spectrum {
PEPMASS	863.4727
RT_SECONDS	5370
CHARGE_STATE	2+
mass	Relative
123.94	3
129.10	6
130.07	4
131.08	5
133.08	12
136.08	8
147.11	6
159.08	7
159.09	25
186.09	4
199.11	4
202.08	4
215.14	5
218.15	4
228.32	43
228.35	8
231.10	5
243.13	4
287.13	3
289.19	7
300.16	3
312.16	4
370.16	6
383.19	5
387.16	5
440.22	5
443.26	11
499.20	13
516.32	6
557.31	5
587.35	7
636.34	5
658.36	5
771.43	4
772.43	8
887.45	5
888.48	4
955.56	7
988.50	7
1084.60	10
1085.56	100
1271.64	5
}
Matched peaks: y1-18 129.10, y1 147.11, a2 215.14, y2 218.15, b2 243.13, b3-18 312.16, b4-18 383.19, b5-18 440.22, y4 443.26, y5 557.31, y6 658.36, y7 771.43, y9 955.56, y10 1084.60
Peptide call: ELSAGAIEALLTNPQAK [secure, 99%]
Molecular formula: C75H128N20O26
Precursor mass error: -0.0 ppm
Share of listed intensity explained: 21%
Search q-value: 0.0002
Measured neutral mass: 1724.931 Da

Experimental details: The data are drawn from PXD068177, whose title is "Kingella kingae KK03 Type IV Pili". The sample was obtained from Kingella kingae PYKK081. Sample conditions: strain: KK03; genotype: wild type; material: purified type IV pili; medium: chocolate agar. Digested with trypsin. The measurements were made on Orbitrap Exploris 480.